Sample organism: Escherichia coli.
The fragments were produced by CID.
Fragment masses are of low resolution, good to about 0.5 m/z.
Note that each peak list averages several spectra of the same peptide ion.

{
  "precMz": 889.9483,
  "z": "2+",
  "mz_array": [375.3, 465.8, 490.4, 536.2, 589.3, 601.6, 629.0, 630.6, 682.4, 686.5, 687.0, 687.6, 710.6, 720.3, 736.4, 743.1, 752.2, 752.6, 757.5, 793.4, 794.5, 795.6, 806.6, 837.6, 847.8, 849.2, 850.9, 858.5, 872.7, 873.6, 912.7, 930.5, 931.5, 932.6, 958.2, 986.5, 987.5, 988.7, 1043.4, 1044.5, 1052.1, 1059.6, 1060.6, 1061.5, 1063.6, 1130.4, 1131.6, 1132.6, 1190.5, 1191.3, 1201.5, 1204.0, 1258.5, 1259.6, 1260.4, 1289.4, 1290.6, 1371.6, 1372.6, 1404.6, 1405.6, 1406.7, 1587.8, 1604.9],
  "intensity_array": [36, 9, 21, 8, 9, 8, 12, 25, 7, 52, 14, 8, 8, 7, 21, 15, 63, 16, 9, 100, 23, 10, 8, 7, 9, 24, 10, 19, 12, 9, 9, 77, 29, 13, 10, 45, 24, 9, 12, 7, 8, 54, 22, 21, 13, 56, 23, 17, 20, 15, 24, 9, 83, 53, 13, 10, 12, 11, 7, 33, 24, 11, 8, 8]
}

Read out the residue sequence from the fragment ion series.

Charge 2+ and m/z 889.9483 put the neutral mass of the precursor at 1777.882 Da.

Reading the y ions from the C-terminus, with water plus a proton (19.018) as the start:
y 375.3: +356.3 = a gap that this step does not resolve
y 490.4: +115.1 = D
y 589.3: +98.9 = V
y 736.4: +147.1 = F
y 793.4: +57.0 = G
y 930.5: +137.1 = H
y 1059.6: +129.1 = E
y 1130.4: +70.8 = A
y 1201.5: +71.1 = A
y 1258.5: +57.0 = G
y 1371.6: +113.1 = L/I
Intact peptide (MH+) less the final y ion: 407.3 = a gap that this step does not resolve

The b series is read from the N-terminus and starts from a proton (1.007):
b 720.3: +719.3 = a gap that this step does not resolve
b 849.2: +128.9 = E
b 986.5: +137.3 = H
b 1043.4: +56.9 = G
b 1190.5: +147.1 = F
b 1404.6: +214.1 = a gap consistent with D + V, or L/I + T
b 1604.9: +200.3 = a gap consistent with A + E, or C + P, or L/I + S, or T + V
From the end of the b ladder to the whole peptide (MH+, less water): 156.0 = R

Partial sequence: <gap 407.3>LGAAEHGFVD<gap 200.3>R. Read L as L or I.

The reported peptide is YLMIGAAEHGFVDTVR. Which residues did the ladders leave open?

407.3 = YLM (calculated 407.188)
200.3 = TV (calculated 200.116)
Its calculated mass is 1777.882 Da, and the precursor gives 1777.882.

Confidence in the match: near certain, 99%
Fragment annotation: y3 at 375.3 | y8^2+ at 465.8 | y4 at 490.4 | y5 at 589.3 | y11^2+ at 601.6 | y13^2+ at 686.5 | b7 at 720.3 | y6 at 736.4 | y14^2+ at 752.2 | y7 at 793.4 | y7 isotope at 794.5 | b8 at 849.2 | y8 at 930.5 | y8 isotope at 931.5 | b9 at 986.5 | b9 isotope at 987.5 | b10 at 1043.4 | b10 isotope at 1044.5 | y9 at 1059.6 | y9 isotope at 1060.6 | y10 at 1130.4 | y10 isotope at 1131.6 | b11 at 1190.5 | b11 isotope at 1191.3 | y11 at 1201.5 | y12 at 1258.5 | y12 isotope at 1259.6 | y13 at 1371.6 | y13 isotope at 1372.6 | b13 at 1404.6 | b13 isotope at 1405.6 | b15 at 1604.9